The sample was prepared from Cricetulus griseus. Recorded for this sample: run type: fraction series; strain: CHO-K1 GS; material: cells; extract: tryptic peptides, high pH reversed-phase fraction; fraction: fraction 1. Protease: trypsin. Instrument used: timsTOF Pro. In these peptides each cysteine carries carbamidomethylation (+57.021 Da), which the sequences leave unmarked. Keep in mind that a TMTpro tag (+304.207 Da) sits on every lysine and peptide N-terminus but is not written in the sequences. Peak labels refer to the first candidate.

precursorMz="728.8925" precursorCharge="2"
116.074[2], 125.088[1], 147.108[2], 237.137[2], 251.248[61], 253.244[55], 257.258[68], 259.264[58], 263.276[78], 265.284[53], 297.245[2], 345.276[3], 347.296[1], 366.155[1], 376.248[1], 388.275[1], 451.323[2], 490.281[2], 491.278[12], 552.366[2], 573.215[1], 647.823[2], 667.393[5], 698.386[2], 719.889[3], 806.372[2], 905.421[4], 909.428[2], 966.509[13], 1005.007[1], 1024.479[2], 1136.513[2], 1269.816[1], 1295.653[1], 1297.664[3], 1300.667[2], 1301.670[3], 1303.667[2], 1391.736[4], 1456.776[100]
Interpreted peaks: y1+ = 451.32 | y2+ = 552.37 | y3+ = 667.39 | y6+ = 966.51 | b1+ = 376.25 | b2+ = 491.28 | b6+ = 905.42 | p-H2O++ = 719.89 | p+ = 1456.78
Candidate peptides:
- ADPSDDTK, more likely than not
Precursor neutral mass: 1455.770 Da